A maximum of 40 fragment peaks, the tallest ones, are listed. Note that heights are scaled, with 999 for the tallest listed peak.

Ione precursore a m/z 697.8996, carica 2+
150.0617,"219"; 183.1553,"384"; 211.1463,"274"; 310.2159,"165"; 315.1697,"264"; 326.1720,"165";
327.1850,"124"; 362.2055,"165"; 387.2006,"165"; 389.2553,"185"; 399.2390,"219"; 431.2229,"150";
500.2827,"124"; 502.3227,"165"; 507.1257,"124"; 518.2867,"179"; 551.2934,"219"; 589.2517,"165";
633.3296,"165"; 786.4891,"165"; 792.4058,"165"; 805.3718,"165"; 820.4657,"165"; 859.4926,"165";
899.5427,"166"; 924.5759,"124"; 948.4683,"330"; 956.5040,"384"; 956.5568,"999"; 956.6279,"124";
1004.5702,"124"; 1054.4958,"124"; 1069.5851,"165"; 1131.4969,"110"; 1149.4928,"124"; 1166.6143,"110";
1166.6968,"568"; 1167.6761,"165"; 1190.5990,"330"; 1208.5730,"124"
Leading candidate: IDPIGNSPVIIEK (highly likely, 90%)
Monoisotopic mass: 1393.7817 Da | Intensity explained: 30% | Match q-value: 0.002 | Stretches of unproven order: I1-D2, N6-V9, I11-K13
What each peak is:
150.0617,"219" <?>; 183.1553,"384" <?>; 211.1463,"274" <?>; 310.2159,"165" <internal-PVI>; 315.1697,"264" <?>; 326.1720,"165" <b3+>;
327.1850,"124" <?>; 362.2055,"165" <?>; 387.2006,"165" <?>; 389.2553,"185" <y3+>; 399.2390,"219" <?>; 431.2229,"150" <?>;
500.2827,"124" <?>; 502.3227,"165" <y4+>; 507.1257,"124" <?>; 518.2867,"179" <?>; 551.2934,"219" <?>; 589.2517,"165" <?>;
633.3296,"165" <?>; 786.4891,"165" <?>; 792.4058,"165" <?>; 805.3718,"165" <?>; 820.4657,"165" <?>; 859.4926,"165" <?>;
899.5427,"166" <y8+>; 924.5759,"124" <?>; 948.4683,"330" <?>; 956.5040,"384" <?>; 956.5568,"999" <y9+>; 956.6279,"124" <?>;
1004.5702,"124" <?>; 1054.4958,"124" <?>; 1069.5851,"165" <y10+>; 1131.4969,"110" <?>; 1149.4928,"124" <?>; 1166.6143,"110" <?>;
1166.6968,"568" <y11+>; 1167.6761,"165" <?>; 1190.5990,"330" <?>; 1208.5730,"124" <?>

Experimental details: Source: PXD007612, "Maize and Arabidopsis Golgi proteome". The study covers Arabidopsis thaliana and Zea mays. For digestion, trypsin was used. MS used: TripleTOF 5600.